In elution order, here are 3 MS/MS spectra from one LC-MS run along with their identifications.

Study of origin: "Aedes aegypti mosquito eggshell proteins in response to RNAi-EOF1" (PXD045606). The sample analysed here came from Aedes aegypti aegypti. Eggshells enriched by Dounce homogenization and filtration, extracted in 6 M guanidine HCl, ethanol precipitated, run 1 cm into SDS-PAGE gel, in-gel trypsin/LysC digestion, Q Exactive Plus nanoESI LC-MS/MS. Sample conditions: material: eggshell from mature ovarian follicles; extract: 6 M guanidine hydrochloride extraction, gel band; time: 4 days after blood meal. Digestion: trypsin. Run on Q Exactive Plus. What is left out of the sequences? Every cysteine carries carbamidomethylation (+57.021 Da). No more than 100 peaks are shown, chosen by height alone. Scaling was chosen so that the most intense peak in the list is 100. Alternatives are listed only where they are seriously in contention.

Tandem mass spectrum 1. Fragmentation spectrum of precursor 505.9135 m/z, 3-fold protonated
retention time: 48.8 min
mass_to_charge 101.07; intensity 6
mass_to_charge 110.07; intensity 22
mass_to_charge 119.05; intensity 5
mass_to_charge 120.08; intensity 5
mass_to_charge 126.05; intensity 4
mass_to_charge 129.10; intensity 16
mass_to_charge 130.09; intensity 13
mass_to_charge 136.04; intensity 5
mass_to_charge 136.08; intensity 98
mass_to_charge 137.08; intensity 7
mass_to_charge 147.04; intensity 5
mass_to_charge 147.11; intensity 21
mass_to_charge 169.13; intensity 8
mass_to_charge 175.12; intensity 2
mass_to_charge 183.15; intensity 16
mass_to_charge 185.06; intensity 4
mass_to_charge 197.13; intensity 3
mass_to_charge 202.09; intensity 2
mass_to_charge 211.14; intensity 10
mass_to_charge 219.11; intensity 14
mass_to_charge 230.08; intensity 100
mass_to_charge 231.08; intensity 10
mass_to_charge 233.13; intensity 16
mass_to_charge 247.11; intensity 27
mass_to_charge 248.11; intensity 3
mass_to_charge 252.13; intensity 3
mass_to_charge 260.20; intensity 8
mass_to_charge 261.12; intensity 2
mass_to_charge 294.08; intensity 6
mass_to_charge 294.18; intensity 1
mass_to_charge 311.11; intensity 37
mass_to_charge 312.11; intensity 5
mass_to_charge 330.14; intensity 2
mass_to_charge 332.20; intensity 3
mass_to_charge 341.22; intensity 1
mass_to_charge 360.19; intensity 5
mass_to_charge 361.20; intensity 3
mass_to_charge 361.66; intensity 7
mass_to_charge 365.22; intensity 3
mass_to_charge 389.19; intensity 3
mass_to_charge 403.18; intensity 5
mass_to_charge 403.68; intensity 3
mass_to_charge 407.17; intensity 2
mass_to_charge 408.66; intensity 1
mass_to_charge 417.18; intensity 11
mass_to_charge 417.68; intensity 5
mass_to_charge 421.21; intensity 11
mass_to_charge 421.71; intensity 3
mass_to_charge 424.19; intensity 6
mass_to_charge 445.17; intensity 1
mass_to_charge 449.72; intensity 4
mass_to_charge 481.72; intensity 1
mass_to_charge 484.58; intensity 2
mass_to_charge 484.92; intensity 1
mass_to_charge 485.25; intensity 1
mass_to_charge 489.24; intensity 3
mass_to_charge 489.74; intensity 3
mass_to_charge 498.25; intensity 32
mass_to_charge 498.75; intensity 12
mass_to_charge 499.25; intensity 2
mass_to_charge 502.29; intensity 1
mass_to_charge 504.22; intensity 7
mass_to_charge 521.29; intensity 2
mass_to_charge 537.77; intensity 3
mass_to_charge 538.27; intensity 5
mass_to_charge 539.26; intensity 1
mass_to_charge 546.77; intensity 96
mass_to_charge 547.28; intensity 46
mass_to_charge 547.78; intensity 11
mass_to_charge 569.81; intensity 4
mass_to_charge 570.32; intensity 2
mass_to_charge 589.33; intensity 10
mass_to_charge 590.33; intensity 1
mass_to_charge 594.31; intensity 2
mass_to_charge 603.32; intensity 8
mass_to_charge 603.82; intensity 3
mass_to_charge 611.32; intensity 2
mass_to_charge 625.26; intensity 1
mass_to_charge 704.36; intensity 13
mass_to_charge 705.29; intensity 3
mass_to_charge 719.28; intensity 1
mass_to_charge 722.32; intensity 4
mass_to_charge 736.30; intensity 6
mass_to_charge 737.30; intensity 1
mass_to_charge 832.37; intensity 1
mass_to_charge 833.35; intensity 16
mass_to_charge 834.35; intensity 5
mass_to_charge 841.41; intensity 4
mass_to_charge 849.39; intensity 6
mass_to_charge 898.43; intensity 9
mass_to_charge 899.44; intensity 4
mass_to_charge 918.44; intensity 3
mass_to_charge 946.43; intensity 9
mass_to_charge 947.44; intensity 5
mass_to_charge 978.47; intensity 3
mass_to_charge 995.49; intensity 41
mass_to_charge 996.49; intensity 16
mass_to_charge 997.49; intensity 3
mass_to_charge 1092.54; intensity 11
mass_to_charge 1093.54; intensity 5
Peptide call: YM(ox)LPPGHDSNQIK, probability 99%
Ions assigned: 147.11 = y1 +K, 260.20 = y2 +I, 589.33 = y5 +SNQ, 704.36 = y6 +D, 841.41 = y7 +H, 421.21 = y7^2, 898.43 = y8 +G, 449.72 = y8^2, 995.49 = y9 +P, 498.25 = y9^2, 1092.54 = y10 +P, 546.77 = y10^2, 603.32 = y11^2 +L, 311.11 = b2 +YM(ox), 424.19 = b3 +L, 129.10 = y1-H2O, 130.09 = y1-NH3, 978.47 = y9-NH3, 489.24 = y9-H2O^2, 537.77 = y10-H2O^2, 538.27 = y10-NH3^2, 594.31 = y11-H2O^2, 247.11 = b2-CH4SO, 360.19 = b3-CH4SO, 611.32 = b6-CH4SO, 484.58 = parent-CH4SO^3, 183.15 = internal-LP-CO, 211.14 = internal-LP, 233.13 = internal-M(ox)L-CO, 252.13 = internal-PPG, 261.12 = internal-M(ox)L, 330.14 = internal-SNQ, 365.22 = internal-LPPG, 389.19 = internal-PPGH, 407.17 = internal-PGHD, 445.17 = internal-DSNQ, 504.22 = internal-PPGHD, 101.07 = imm. Q, 110.07 = imm. H, 136.08 = imm. Y, 137.08 = imm. Y M+1, 248.11 = b2-CH4SO M+1, 312.11 = b2 M+1, 421.71 = y7^2 M+1, 484.92 = parent-CH4SO^3 M+1, 485.25 = parent-CH4SO^3 M+2, 498.75 = y9^2 M+1, 499.25 = y9^2 M+2, 547.28 = y10^2 M+1, 547.78 = y10^2 M+2, 590.33 = y5 M+1, 603.82 = y11^2 M+1, 899.44 = y8 M+1, 996.49 = y9 M+1, 997.49 = y9 M+2, 1093.54 = y10 M+1

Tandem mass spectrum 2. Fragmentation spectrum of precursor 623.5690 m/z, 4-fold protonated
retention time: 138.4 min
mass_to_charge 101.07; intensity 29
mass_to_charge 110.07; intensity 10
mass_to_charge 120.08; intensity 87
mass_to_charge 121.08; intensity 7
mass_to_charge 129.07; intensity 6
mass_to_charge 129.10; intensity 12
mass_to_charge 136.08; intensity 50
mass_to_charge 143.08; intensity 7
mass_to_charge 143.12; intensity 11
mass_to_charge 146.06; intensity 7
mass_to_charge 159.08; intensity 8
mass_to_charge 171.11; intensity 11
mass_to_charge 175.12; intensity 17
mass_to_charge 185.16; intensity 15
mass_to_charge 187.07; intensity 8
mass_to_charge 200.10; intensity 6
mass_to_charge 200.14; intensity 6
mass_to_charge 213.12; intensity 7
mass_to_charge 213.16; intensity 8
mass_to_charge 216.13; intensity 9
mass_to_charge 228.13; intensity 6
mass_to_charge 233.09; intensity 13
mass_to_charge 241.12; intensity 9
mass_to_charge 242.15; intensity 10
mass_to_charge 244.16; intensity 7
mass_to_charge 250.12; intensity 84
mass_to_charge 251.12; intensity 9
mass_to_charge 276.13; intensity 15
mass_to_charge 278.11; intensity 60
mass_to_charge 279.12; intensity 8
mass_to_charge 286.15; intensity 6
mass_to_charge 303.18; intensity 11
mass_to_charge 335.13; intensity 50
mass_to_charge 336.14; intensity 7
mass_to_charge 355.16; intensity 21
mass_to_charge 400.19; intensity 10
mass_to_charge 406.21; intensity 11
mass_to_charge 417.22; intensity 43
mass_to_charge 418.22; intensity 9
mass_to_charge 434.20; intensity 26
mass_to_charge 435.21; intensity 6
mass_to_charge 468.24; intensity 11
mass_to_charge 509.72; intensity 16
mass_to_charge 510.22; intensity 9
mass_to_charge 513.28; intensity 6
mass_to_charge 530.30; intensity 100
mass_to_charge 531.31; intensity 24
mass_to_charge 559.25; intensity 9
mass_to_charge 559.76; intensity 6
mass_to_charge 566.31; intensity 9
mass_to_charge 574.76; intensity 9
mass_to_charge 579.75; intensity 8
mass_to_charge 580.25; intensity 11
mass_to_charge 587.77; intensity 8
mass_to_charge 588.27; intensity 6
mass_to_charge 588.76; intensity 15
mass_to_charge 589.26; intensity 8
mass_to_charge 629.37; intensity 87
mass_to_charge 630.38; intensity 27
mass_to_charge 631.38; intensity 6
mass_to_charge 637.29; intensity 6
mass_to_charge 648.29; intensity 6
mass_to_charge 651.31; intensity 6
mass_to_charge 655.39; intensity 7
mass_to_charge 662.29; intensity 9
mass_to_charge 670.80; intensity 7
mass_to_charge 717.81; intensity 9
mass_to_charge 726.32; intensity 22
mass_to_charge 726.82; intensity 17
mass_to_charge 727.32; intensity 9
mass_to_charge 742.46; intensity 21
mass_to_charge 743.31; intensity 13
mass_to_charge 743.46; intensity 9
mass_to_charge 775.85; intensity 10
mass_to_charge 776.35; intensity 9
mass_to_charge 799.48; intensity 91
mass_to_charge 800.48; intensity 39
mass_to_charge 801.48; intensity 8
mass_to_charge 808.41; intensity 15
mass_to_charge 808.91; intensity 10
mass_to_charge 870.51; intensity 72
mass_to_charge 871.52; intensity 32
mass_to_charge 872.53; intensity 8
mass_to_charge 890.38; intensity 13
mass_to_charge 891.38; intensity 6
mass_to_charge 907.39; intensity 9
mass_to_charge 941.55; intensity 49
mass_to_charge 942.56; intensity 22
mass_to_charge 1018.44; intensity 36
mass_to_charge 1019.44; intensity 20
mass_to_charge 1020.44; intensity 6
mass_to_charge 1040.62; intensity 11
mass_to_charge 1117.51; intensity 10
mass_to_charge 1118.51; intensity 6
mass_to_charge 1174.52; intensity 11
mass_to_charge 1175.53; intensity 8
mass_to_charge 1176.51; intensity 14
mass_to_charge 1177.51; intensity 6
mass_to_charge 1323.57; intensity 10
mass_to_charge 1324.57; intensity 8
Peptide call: NYGVPNHSGSYFQVAAGLVLNQR, probability 99%
Ions assigned: 175.12 = y1 +R, 303.18 = y2 +Q, 417.22 = y3 +N, 530.30 = y4 +L, 629.37 = y5 +V, 742.46 = y6 +L, 799.48 = y7 +G, 870.51 = y8 +A, 941.55 = y9 +A, 1040.62 = y10 +V, 278.11 = b2 +NY, 335.13 = b3 +G, 434.20 = b4 +V, 1176.51 = b11, 588.76 = b11^2, 1323.57 = b12 +F, 662.29 = b12^2, 726.32 = b13^2 +Q, 775.85 = b14^2 +V, 286.15 = y2-NH3, 400.19 = y3-NH3, 513.28 = y4-NH3, 579.75 = b11-H2O^2, 580.25 = b11-NH3^2, 717.81 = b13-NH3^2, 250.12 = a2, 406.21 = a4, 129.07 = internal-AG, 143.08 = internal-AA, 143.12 = internal-VA-CO, 171.11 = internal-VA, 185.16 = internal-LV-CO, 200.10 = internal-AAG, 200.14 = internal-QV-CO, 213.16 = internal-LV, 228.13 = internal-QV, 242.15 = internal-VAA, 276.13 = internal-FQ, 101.07 = imm. Q, 110.07 = imm. H, 120.08 = imm. F, 136.08 = imm. Y, 121.08 = imm. F M+1, 251.12 = a2 M+1, 279.12 = b2 M+1, 336.14 = b3 M+1, 418.22 = y3 M+1, 435.21 = b4 M+1, 531.31 = y4 M+1, 589.26 = b11^2 M+1, 630.38 = y5 M+1, 631.38 = y5 M+2, 726.82 = b13^2 M+1, 727.32 = b13^2 M+2, 743.46 = y6 M+1, 800.48 = y7 M+1, 801.48 = y7 M+2, 871.52 = y8 M+1, 872.53 = y8 M+2, 942.56 = y9 M+1, 1177.51 = b11 M+1, 1324.57 = b12 M+1

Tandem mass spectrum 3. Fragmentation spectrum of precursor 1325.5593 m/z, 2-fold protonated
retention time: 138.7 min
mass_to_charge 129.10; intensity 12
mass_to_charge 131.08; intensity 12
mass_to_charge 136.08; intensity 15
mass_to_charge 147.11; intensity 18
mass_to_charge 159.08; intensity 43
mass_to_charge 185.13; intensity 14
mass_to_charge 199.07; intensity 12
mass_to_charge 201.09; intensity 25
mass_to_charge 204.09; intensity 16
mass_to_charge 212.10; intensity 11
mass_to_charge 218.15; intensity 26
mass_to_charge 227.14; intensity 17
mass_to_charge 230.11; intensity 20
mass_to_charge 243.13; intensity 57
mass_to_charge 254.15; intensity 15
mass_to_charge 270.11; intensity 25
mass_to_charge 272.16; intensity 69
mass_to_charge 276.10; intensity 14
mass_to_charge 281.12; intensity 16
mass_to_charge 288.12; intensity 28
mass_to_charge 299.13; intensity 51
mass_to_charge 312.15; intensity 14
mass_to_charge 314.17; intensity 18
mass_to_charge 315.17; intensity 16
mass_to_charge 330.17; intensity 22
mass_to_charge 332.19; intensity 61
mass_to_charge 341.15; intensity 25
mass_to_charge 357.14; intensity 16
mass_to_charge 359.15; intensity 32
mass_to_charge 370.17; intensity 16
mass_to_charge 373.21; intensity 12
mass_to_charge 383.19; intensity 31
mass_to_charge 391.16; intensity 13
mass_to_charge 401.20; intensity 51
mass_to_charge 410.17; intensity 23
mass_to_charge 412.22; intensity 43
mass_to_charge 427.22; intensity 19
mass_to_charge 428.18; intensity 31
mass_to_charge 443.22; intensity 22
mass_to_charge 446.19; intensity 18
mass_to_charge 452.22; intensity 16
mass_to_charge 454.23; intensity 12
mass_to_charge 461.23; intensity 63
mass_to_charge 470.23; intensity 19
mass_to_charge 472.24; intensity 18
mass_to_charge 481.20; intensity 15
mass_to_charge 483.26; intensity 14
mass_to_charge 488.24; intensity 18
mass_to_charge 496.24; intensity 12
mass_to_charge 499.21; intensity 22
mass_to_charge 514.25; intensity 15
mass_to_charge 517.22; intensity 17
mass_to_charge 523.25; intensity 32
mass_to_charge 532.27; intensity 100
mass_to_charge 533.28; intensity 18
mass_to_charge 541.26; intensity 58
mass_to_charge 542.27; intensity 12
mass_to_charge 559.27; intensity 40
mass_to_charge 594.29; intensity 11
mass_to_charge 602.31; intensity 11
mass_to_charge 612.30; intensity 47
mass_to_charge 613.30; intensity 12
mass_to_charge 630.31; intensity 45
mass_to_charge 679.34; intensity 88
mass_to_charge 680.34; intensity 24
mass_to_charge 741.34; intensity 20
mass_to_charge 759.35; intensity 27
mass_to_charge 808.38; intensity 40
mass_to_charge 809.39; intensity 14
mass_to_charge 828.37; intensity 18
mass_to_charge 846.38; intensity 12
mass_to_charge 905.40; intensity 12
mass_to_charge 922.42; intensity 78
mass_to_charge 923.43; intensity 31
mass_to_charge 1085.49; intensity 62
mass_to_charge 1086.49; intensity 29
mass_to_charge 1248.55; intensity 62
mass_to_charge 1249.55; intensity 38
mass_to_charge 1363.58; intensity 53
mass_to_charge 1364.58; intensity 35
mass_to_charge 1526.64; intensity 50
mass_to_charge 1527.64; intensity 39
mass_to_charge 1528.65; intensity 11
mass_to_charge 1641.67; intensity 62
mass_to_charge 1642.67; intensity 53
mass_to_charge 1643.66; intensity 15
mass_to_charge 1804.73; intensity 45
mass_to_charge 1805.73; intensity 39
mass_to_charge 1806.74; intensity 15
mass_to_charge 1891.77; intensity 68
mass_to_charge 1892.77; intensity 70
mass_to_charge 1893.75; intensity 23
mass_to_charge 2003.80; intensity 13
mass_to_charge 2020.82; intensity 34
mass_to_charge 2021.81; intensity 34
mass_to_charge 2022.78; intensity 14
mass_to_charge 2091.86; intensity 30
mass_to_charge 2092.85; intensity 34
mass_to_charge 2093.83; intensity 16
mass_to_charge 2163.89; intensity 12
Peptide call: SALESAAESYDYDYYNEFAENAK, probability 99%
Ions assigned: 147.11 = y1 +K, 218.15 = y2 +A, 332.19 = y3 +N, 461.23 = y4 +E, 532.27 = y5 +A, 679.34 = y6 +F, 808.38 = y7 +E, 922.42 = y8 +N, 1085.49 = y9 +Y, 1248.55 = y10 +Y, 1363.58 = y11 +D, 1526.64 = y12 +Y, 1641.67 = y13 +D, 1804.73 = y14 +Y, 1891.77 = y15 +S, 2020.82 = y16 +E, 2091.86 = y17 +A, 159.08 = b2 +SA, 272.16 = b3 +L, 401.20 = b4 +E, 559.27 = b6 +SA, 630.31 = b7 +A, 759.35 = b8 +E, 846.38 = b9 +S, 129.10 = y1-H2O, 315.17 = y3-NH3, 443.22 = y4-H2O, 905.40 = y8-NH3, 2003.80 = y16-NH3, 254.15 = b3-H2O, 383.19 = b4-H2O, 541.26 = b6-H2O, 612.30 = b7-H2O, 741.34 = b8-H2O, 828.37 = b9-H2O, 131.08 = a2, 373.21 = a4, 602.31 = a7, 185.13 = internal-AL, 201.09 = internal-AE, 212.10 = internal-SAA-H2O, 230.11 = internal-SAA, 243.13 = internal-LE, 270.11 = internal-ESA-H2O, 288.12 = internal-ESA, 312.15 = internal-LES-H2O, 314.17 = internal-ALE, 330.17 = internal-LES, 359.15 = internal-ESAA, 391.16 = internal-NEF, 136.08 = imm. Y, 542.27 = b6-H2O M+1, 613.30 = b7-H2O M+1, 680.34 = y6 M+1, 809.39 = y7 M+1, 923.43 = y8 M+1, 1086.49 = y9 M+1, 1249.55 = y10 M+1, 1364.58 = y11 M+1, 1527.64 = y12 M+1, 1528.65 = y12 M+2, 1642.67 = y13 M+1, 1643.66 = y13 M+2, 1805.73 = y14 M+1, 1806.74 = y14 M+2, 1892.77 = y15 M+1, 2092.85 = y17 M+1